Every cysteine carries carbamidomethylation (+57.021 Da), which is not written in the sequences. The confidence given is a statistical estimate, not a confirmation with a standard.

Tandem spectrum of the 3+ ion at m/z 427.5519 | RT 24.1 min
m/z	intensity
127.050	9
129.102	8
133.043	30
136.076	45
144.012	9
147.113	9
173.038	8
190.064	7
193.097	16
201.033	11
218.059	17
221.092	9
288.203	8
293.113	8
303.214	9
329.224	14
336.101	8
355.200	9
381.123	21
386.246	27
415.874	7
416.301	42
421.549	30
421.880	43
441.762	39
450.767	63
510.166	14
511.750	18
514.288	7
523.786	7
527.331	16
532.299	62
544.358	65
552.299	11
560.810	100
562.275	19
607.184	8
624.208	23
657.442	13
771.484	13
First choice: CGYENLQLRK
Match confidence: confident, 99%
Modified residues: only the fixed ones
Calculated monoisotopic mass: 1279.6343 Da
Share of listed intensity explained: 88%
Backbone bonds with an ion: 9 of 9
Order not fixed by the main ion series: none
Fragment annotation: 560.810 -> y9++, 544.358 -> y4, 450.767 -> y7++, 532.299 -> y8++, 136.076 -> Y immonium, 421.880 -> p-NH3+++, 416.301 -> y3, 441.762 -> y7-H2O++, 421.549 -> p-H2O+++, 133.043 -> a1, 386.246 -> y6++, 624.208 -> b5, 381.123 -> b3, 218.059 -> b2, 193.097 -> GY-CO internal, 527.331 -> y4-NH3, 329.224 -> y5++, 510.166 -> b4, 771.484 -> y6, 657.442 -> y5, 552.299 -> y9-NH3++, 355.200 -> y8+++, 303.214 -> y2, 221.092 -> GY internal, 147.113 -> y1, 293.113 -> YE internal, 129.102 -> y1-H2O, 607.184 -> b5-NH3, 523.786 -> y8-NH3++, 190.064 -> a2

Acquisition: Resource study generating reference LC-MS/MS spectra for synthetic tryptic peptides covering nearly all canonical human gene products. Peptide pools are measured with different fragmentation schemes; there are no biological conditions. Sample details: run type: standard. Fragmentation: HCD. The peptides are synthetic standards.